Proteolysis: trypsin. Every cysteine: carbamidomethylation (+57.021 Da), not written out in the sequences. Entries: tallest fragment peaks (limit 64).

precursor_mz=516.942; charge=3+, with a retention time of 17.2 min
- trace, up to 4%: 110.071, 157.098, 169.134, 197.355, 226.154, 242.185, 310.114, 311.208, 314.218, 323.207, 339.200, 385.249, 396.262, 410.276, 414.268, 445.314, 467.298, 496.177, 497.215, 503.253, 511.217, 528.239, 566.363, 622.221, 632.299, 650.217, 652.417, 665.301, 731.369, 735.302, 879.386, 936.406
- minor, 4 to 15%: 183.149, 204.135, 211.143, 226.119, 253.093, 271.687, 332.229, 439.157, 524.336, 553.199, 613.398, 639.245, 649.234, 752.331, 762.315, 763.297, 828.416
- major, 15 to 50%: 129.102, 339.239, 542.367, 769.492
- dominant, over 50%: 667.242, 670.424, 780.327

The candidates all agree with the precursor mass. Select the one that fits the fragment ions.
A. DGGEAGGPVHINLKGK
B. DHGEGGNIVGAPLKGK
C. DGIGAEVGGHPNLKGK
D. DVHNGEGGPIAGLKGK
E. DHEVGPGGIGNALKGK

Candidate B.

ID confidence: firm, 99%
Peak identities: Imm-H (110.071) | y1-H2O (129.102) | internal-VG (157.098) | internal-PL-CO (183.149) | y2 (204.135) | internal-PL (211.143) | internal-GAP (226.119) | internal-LK (242.185) | b2 (253.093) | y5++ (271.687) | b3 (310.114) | y3-H2O (314.218) | y3 (332.229) | internal-GAPL (339.200) | internal-PLK (339.239) | y8++ (385.249) | internal-PLKG (396.262) | internal-APLK (410.276) | b4 (439.157) | y4 (445.314) | b5 (496.177) | y5 (542.367) | b6 (553.199) | y6 (613.398) | a7 (639.245) | b7-H2O (649.234) | b7-NH3 (650.217) | b7 (667.242) | y7 (670.424) | a8 (752.331) | b8-H2O (762.315) | b8-NH3 (763.297) | y8 (769.492) | b8 (780.327) | b9 (879.386)
Likely co-fragmented peptide: HDFPPKPVEEAQR [z=3] - b4 (497.215) | y4 (503.253) | y5 (632.299) | y6 (731.369) | y7 (828.416)